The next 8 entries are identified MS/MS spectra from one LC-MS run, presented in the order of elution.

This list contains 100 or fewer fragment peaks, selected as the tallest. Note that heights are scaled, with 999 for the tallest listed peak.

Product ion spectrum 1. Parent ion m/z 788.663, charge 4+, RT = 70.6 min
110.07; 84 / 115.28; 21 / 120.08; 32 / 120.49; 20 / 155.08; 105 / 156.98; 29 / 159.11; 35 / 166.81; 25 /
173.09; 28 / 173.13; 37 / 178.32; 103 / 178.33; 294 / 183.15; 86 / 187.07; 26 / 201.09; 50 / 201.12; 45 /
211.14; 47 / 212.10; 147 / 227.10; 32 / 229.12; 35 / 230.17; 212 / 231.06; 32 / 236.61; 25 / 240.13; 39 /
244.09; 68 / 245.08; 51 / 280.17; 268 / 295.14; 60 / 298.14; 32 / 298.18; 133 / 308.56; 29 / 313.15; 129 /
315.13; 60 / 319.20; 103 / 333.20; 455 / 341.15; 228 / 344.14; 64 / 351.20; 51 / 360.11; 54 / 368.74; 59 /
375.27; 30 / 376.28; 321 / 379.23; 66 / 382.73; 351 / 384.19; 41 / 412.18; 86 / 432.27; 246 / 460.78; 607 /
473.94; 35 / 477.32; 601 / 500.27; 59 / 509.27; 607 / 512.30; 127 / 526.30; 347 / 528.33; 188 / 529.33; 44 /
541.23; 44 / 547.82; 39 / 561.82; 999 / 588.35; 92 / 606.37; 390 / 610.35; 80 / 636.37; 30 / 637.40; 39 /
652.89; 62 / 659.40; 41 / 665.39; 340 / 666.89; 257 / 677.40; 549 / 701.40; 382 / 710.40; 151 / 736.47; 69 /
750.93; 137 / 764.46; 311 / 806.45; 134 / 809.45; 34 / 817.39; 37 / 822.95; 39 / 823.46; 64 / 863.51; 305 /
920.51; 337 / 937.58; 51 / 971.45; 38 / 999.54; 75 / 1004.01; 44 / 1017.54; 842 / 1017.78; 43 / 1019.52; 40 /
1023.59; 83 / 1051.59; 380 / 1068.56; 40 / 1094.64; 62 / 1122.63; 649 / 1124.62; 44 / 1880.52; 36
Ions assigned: 561.82 (b9²⁺), 1017.54 (y8), 1122.63 (b9), 460.78 (b7²⁺), 509.27 (y8²⁺), 477.32 (y2), 677.40 (y4), 333.20 (b4²⁺), 606.37 (y3), 701.40 (b12-H2O²⁺), 1051.59 (b8), 382.73 (b5²⁺), 526.30 (b8²⁺), 665.39 (b4), 376.28 (y1), 764.46 (b5), 280.17 (int PLS-H2O), 666.89 (b11²⁺), 432.27 (b6²⁺), 341.15 (int EPGG), 230.17 (tag ion), 528.33 (b3), 710.40 (b12²⁺), 212.10 (int PGG), 750.93 (b13-H2O²⁺), 806.45 (y5), 298.18 (int PLS), 155.08 (int PG), 588.35 (y3-H2O), 183.15 (int PL-CO), 412.18 (int PGGEA), 110.07 (H immonium), 1023.59 (a8), 610.35 (b10²⁺), 999.54 (y8-H2O), 736.47 (a5), 244.09 (int GGE), 344.14 (int LDD), 1094.64 (a9), 315.13 (int GGEA), 500.27 (y8-H2O²⁺), 360.11 (int DDE), 245.08 (int DE), 201.09 (int EA), 211.14 (int PL), 201.12 (int LS), 541.23 (int PGGEAE), 659.40 (y4-H2O), 637.40 (a4), 822.95 (b15-H2O²⁺), 173.13 (int LS-CO), 817.39 (y14²⁺), 229.12 (int LD), 227.10 (int EP), 231.06 (int DD), 173.09 (int EA-CO), 187.07 (int GE)
Matches:
1. [TMT6plex]-LGQHVVGMAPLSVGSLDDEPGGEAETK[TMT6plex] | firm
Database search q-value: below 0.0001
Neutral mass: 3150.623 Da
Residues whose order the peaks leave open: L1-Q3, G14-E19, P20-G22

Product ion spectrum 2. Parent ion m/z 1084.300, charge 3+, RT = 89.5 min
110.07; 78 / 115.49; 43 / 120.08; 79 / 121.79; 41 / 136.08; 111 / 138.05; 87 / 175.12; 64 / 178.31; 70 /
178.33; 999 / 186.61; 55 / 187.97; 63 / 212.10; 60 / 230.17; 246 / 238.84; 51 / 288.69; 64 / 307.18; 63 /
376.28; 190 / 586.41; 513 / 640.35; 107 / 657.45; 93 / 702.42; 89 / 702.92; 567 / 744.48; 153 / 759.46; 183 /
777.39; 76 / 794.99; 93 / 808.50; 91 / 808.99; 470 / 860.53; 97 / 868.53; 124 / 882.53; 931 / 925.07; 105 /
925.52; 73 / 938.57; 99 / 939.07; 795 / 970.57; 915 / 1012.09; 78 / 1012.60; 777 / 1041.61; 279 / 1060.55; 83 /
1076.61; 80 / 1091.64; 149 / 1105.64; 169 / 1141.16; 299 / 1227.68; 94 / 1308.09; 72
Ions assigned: 882.53 (b9²⁺), 970.57 (y7), 939.07 (b10²⁺), 1012.60 (b11²⁺), 702.92 (b6²⁺), 586.41 (y3), 808.99 (b8²⁺), 1141.16 (b13²⁺), 1041.61 (y8), 230.17 (tag ion), 376.28 (y1), 759.46 (b7²⁺), 1105.64 (b12²⁺), 744.48 (y5), 1227.68 (y9), 657.45 (y4), 120.08 (F immonium)
Matches:
1. [TMT6plex]-ESK[TMT6plex]K[TMT6plex]EDLVFIFWAPESAPLK[TMT6plex] | firm
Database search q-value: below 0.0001
Neutral mass: 3249.878 Da
Residues whose order the peaks leave open: E1-D6, P14-E15, P18-L19

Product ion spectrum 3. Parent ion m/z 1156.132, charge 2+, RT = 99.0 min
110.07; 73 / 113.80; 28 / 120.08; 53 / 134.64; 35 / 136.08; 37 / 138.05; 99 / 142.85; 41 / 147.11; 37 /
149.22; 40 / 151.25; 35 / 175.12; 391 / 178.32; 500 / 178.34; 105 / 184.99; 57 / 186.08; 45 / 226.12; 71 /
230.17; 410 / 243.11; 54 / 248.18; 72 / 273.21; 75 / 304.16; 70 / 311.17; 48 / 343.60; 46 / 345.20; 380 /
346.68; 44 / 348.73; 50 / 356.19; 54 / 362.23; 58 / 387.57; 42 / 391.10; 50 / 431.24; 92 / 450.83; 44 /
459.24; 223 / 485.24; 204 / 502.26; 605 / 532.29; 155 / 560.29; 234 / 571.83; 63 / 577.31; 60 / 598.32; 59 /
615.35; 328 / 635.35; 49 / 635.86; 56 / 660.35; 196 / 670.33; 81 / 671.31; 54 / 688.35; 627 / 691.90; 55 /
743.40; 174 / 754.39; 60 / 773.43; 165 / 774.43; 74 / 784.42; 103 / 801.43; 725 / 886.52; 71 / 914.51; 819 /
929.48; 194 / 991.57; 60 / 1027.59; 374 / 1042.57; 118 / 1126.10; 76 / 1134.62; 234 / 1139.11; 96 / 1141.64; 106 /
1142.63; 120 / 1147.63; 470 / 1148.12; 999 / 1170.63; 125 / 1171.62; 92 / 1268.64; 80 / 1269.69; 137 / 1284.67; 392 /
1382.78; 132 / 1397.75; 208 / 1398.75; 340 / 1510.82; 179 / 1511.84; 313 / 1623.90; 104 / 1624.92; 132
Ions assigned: 1148.12 (p-NH3²⁺ isotope), 914.51 (b6), 801.43 (b5), 688.35 (b4), 502.26 (y4), 1147.63 (p-NH3²⁺), 230.17 (tag ion), 1284.67 (y10), 175.12 (y1), 345.20 (b1), 1027.59 (b7), 1398.75 (y11 isotope), 615.35 (y5), 1511.84 (y12 isotope), 560.29 (b3), 459.24 (b2), 1397.75 (y11), 485.24 (y4-NH3), 660.35 (a4), 929.48 (y7), 1510.82 (y12), 743.40 (y6), 773.43 (a5), 532.29 (a3), 1269.69 (b9), 1382.78 (b10), 1170.63 (y9), 1042.57 (y8), 1141.64 (b8), 431.24 (a2), 670.33 (b4-H2O), 886.52 (a6), 304.16 (y2), 598.32 (y5-NH3), 356.19 (int INQ), 243.11 (int NQ)
Matches:
1. [TMT6plex]-DNTQLLINQLWQLPTER | firm
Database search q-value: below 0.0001
Neutral mass: 2310.249 Da
Residues whose order the peaks leave open: P14-T15

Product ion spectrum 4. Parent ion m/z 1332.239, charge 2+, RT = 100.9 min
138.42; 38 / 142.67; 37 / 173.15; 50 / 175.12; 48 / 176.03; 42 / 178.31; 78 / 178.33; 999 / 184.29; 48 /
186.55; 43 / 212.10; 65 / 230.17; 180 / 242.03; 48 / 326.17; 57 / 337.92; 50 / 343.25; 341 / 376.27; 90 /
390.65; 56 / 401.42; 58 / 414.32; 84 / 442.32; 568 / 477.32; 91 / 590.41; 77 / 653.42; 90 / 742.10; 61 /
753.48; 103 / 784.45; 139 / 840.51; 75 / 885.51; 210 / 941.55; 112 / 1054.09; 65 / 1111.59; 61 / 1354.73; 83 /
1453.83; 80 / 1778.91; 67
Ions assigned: 442.32 (b2), 343.25 (b1), 885.51 (b6), 230.17 (tag ion), 784.45 (b5), 941.55 (y6), 753.48 (y4), 477.32 (y2), 376.27 (y1), 653.42 (b4), 414.32 (a2), 1354.73 (y10), 1453.83 (y11), 590.41 (y3), 840.51 (y5), 212.10 (int PN), 1111.59 (b8), 326.17 (int PEV)
Matches:
1. [TMT6plex]-LVPNMTPEVVGEQVTSYLTK[TMT6plex] | firm
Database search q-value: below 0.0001
Neutral mass: 2662.463 Da
Residues whose order the peaks leave open: P3-N4, P7-E8, G11-V14

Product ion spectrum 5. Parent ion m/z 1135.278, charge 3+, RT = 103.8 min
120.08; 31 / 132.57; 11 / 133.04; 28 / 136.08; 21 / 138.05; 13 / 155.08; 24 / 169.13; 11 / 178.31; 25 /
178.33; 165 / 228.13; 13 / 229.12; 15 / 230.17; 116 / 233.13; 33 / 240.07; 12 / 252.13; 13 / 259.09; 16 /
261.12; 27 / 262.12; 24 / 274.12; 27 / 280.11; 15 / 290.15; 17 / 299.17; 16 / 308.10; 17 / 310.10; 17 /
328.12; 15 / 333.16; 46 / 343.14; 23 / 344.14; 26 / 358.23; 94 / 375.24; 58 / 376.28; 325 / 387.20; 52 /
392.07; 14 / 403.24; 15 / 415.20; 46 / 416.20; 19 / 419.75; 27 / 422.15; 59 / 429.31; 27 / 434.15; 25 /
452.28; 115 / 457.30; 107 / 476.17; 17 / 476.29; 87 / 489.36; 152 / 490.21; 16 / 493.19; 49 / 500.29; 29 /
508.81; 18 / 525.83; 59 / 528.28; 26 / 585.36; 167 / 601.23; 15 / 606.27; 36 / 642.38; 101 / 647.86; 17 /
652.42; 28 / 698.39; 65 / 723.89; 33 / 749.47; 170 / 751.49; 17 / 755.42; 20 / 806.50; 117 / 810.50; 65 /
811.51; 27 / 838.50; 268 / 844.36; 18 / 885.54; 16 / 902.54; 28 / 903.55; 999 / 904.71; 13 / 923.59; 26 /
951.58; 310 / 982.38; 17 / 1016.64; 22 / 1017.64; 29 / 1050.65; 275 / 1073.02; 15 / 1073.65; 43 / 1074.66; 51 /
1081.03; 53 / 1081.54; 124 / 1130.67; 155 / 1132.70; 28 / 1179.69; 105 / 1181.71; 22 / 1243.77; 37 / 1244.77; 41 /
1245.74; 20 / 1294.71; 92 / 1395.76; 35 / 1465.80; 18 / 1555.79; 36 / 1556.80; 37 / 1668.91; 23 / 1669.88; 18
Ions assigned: 903.55 (y6), 376.28 (y1), 951.58 (b7), 1050.65 (b8), 838.50 (b6), 749.47 (y4), 585.36 (b3), 1130.67 (y9), 489.36 (y2), 806.50 (y5), 230.17 (tag ion), 452.28 (y6²⁺), 457.30 (b2), 1179.69 (b9), 642.38 (b4), 358.23 (b1), 1294.71 (b10), 810.50 (a6), 422.15 (int C[Carbamidomethyl]FN), 375.24 (y4²⁺), 1074.66 (y8 isotope), 493.19 (int C[Carbamidomethyl]FNA), 415.20 (int PGPY), 333.16 (int FNA), 1073.65 (y8), 1244.77 (y10 isotope), 1556.80 (b12 isotope), 1243.77 (y10), 1555.79 (b12), 1395.76 (b11), 233.13 (int PY-CO), 120.08 (F immonium), 133.04 (C(cam) immonium), 652.42 (y3), 429.31 (a2), 274.12 (int C[Carbamidomethyl]L), 261.12 (int PY), 344.14 (int VED), 528.28 (int PGPYI), 923.59 (a7), 434.15 (int C[Carbamidomethyl]LC[Carbamidomethyl]), 262.12 (int FN), 155.08 (int GP), 1016.64 (y7), 136.08 (Y immonium), 508.81 (y7²⁺), 308.10 (int C[Carbamidomethyl]F), 299.17 (int NAL), 280.11 (int C[Carbamidomethyl]F-CO), 229.12 (int VE), 228.13 (int VQ), 252.13 (int PGP)
Matches:
1. [TMT6plex]-QVQGPVLVEDTC[Carbamidomethyl]LC[Carbamidomethyl]FNALGGLPGPYIK[TMT6plex] | firm
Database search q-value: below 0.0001
Neutral mass: 3402.812 Da
Residues whose order the peaks leave open: P5-V6, L13-A17

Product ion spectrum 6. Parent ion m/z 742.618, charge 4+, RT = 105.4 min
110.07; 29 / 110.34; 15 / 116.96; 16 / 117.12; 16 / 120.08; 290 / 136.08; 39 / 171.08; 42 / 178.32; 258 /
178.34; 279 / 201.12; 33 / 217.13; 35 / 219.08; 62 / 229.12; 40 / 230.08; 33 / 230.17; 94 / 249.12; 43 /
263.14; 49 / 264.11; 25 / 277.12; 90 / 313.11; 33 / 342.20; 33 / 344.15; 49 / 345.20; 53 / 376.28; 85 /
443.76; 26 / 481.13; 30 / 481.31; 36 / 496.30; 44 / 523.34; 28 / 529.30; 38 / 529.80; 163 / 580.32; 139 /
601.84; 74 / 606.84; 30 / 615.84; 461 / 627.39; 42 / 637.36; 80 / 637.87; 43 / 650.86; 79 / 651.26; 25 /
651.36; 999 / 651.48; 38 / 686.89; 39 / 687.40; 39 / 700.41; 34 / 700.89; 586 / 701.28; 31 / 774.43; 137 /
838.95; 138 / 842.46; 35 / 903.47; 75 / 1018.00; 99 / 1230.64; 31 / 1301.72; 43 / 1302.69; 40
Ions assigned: 651.36 (b9²⁺), 700.89 (b10²⁺), 615.84 (b8²⁺), 120.08 (F immonium), 529.80 (b6²⁺), 580.32 (b7²⁺), 838.95 (b12²⁺), 774.43 (b11²⁺), 1018.00 (b16²⁺), 230.17 (tag ion), 277.12 (int FE), 903.47 (b13²⁺), 345.20 (b1), 344.15 (int DDL), 263.14 (y2), 249.12 (int FE-CO), 229.12 (int DL), 342.20 (int DLL), 230.08 (int GGD), 201.12 (int DL-CO), 606.84 (b8-H2O²⁺)
Matches:
1. [TMT6plex]-DK[TMT6plex]PSGDTAAVFEEGGDVDDLLDMI | good
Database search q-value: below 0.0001
Neutral mass: 2966.443 Da
Residues whose order the peaks leave open: K2-D6, G14-D16, V17-D22, M23-I24

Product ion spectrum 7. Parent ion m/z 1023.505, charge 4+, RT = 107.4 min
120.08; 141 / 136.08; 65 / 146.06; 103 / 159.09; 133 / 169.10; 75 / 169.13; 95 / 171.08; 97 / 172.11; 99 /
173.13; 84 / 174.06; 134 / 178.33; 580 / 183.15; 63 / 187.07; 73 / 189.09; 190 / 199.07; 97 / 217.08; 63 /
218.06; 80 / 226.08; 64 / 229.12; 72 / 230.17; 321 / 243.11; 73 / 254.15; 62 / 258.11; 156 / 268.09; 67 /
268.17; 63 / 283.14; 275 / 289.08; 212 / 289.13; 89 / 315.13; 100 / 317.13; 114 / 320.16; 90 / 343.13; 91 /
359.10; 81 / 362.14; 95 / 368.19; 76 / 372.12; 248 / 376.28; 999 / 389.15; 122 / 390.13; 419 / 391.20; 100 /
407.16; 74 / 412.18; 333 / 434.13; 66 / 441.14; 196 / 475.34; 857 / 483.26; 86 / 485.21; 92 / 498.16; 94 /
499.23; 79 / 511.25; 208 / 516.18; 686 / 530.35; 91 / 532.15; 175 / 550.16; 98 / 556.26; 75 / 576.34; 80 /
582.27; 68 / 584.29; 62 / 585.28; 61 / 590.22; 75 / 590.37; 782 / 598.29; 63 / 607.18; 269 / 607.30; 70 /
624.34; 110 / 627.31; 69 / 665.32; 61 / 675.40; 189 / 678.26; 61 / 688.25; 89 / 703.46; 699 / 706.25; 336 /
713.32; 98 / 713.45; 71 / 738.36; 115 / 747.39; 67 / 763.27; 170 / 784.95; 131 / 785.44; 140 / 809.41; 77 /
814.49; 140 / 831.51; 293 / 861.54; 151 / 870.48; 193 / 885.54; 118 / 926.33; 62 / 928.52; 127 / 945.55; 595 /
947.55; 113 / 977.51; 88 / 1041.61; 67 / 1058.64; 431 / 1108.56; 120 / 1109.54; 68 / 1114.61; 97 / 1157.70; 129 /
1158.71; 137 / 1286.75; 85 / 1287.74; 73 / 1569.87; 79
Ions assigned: 376.28 (y1), 475.34 (y2), 590.37 (y3), 703.46 (y4), 945.55 (y6), 1058.64 (y7), 390.13 (b3), 706.25 (b6), 412.18 (int PGQE), 230.17 (tag ion), 831.51 (y5), 283.14 (int PGQ), 607.18 (b5), 372.12 (b3-H2O), 289.08 (b2), 511.25 (int PGQEV), 189.09 (int DT-CO), 532.15 (b4-H2O), 763.27 (b7), 258.11 (int QE), 814.49 (y5-NH3), 785.44 (y12²⁺ isotope), 174.06 (b1), 784.95 (y12²⁺), 928.52 (y6-NH3), 317.13 (int C[Carbamidomethyl]GV), 624.34 (int PGQEVL), 146.06 (a1), 315.13 (int GQE), 391.20 (int GYVA), 550.16 (b4), 199.07 (int DT-H2O), 362.14 (a3), 320.16 (int VGY), 1286.75 (y9), 218.06 (int C[Carbamidomethyl]G), 368.19 (int PVGN), 243.11 (int NQ), 187.07 (int GE), 229.12 (int EV), 1041.61 (y7-NH3), 136.08 (Y immonium), 217.08 (int DT), 254.15 (int GPV), 926.33 (b8), 678.26 (a6)
Matches:
1. [Acetyl]-MDTC[Carbamidomethyl]GVGYVALGEAGPVGNMTVVDSPGQEVLNQLDVK[TMT6plex] | firm
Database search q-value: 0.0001
Neutral mass: 4089.991 Da
Residues whose order the peaks leave open: V9-S25, P26-Q28, E29-V30

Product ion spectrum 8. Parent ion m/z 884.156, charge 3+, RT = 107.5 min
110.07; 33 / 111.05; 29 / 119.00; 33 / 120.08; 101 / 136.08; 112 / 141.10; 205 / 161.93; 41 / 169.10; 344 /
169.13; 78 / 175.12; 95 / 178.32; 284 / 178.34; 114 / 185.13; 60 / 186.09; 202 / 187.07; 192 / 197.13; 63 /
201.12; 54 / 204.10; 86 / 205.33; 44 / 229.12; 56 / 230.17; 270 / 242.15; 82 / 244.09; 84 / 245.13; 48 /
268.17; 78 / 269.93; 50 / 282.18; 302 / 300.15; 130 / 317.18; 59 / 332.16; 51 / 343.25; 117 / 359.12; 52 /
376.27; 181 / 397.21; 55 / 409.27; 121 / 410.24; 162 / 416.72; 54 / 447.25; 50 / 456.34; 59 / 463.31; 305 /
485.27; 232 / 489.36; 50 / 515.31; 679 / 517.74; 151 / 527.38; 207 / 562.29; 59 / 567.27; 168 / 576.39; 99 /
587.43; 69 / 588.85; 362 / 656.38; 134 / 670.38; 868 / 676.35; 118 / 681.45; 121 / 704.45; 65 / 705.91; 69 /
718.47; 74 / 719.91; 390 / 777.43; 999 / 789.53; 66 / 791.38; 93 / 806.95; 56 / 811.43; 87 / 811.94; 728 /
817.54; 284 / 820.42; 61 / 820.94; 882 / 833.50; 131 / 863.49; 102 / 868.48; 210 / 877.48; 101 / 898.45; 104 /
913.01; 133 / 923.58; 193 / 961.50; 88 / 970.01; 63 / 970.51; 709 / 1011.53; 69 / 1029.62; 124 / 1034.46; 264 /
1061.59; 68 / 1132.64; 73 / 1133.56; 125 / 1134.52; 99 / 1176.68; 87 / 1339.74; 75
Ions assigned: 777.43 (b9²⁺), 820.94 (b10²⁺), 670.38 (b7²⁺), 811.94 (b10-H2O²⁺), 970.51 (b13²⁺), 515.31 (b5²⁺), 719.91 (b8²⁺), 588.85 (b6²⁺), 169.10 (int PA), 282.18 (int LPA), 817.54 (b3), 230.17 (tag ion), 485.27 (y5), 868.48 (b11-H2O²⁺), 141.10 (int PA-CO), 186.09 (y2-H2O), 187.07 (y2-NH3), 410.24 (int PALQ), 913.01 (b12²⁺), 300.15 (y3-NH3), 1029.62 (b5), 409.27 (b3²⁺), 136.08 (Y immonium), 120.08 (F immonium), 877.48 (b11²⁺), 961.50 (b13-H2O²⁺), 1176.68 (b6), 204.10 (y2), 242.15 (int LQ), 169.13 (int VP-CO), 1339.74 (b7), 718.47 (b2), 587.43 (b1), 197.13 (int VP), 185.13 (int IA), 317.18 (y3), 229.12 (int DL), 201.12 (int SI)
Matches:
1. [TMT6plex]-K[TMT6plex]MVPDFYVDSIADLLPALQG | firm
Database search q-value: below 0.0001
Neutral mass: 2649.446 Da
Residues whose order the peaks leave open: P4-D5, P16-A17, Q19-G20
Looks chimeric with: [TMT6plex]-AM[Oxidation]DLDQDVLSALAEVEQLSK[TMT6plex]/3 at m/z 883.81, with 376.27 (y1), 463.31 (y2), 576.39 (y3), 676.35 (b4), 704.45 (y4), 791.38 (b5), 833.50 (y5), 1034.46 (b7), 1132.64 (y8)

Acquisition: In terms of species, the sample is from Homo sapiens. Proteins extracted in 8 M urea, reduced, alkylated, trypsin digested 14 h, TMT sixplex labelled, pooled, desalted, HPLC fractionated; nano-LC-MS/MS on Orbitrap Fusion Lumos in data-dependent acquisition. Conditions of this sample: material: cultured cells. Enzymatic digestion was performed using trypsin. Instrument = Orbitrap Fusion Lumos; fragmentation = HCD.